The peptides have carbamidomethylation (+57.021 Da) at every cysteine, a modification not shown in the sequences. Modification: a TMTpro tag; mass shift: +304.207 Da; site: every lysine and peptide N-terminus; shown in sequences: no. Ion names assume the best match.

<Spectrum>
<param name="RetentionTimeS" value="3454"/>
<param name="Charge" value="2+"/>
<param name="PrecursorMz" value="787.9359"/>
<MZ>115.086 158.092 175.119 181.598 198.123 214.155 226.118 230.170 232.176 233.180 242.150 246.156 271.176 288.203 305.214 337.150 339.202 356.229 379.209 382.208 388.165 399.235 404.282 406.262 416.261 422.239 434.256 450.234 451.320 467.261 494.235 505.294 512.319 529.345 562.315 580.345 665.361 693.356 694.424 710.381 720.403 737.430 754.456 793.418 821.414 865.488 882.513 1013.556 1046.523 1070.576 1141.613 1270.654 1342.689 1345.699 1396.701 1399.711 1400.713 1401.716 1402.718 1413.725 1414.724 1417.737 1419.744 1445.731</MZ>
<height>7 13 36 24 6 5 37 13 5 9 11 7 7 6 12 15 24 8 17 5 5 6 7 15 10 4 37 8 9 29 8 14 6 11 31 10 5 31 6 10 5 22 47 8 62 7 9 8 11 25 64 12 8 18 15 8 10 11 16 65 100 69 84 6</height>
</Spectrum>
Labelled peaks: 175.119 -> y1 +R, 288.203 -> y2 +I, 416.261 -> y3 +Q, 529.345 -> y4 +L, 754.456 -> y6 +PQ, 882.513 -> y7 +Q, 1013.556 -> y8 +M, 1070.576 -> y9 +G, 1141.613 -> y10 +A, 434.256 -> b1 +E, 505.294 -> b2 +A, 562.315 -> b3 +G, 693.356 -> b4 +M, 821.414 -> b5 +Q, 1046.523 -> b7 +PQ, 158.092 -> y1-NH3, 271.176 -> y2-NH3, 399.235 -> y3-NH3, 512.319 -> y4-NH3, 737.430 -> y6-NH3, 865.488 -> y7-NH3, 406.262 -> a1, 665.361 -> a4, 793.418 -> a5, 198.123 -> internal QP-CO, 214.155 -> internal QL-CO, 226.118 -> internal QP, 242.150 -> internal QL, 339.202 -> internal PQL, 388.165 -> internal AGMQ, 467.261 -> internal QPQL, 580.345 -> internal PQLQI, 305.214 -> tag ion
Candidates:
- EAGMQPQLQIR - 99%
Modified residues: only the fixed ones
Molecular formula: C61[13C]7H116N18[15N]2O20S
Monoisotopic mass: 1573.8571 Da
Explained intensity: 52%
Bond coverage: 9 of 10
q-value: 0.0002
Taxon: Mus musculus
Measured neutral mass: 1573.857 Da

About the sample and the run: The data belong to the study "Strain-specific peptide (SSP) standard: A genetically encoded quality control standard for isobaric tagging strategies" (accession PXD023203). Source organism: Mus musculus. Sample conditions: material: liver; mixed channels: liver from 8 mouse strains (129S1/SvImJ, A/J, C57BL/6J, CAST/EiJ, NOD/ShiLtJ, NZO/HlLtJ, PWK/PhJ, WSB/EiJ). Digestion of the proteins employed trypsin. The peptide ions were fragmented by HCD; the mass spectrometer was Orbitrap Eclipse.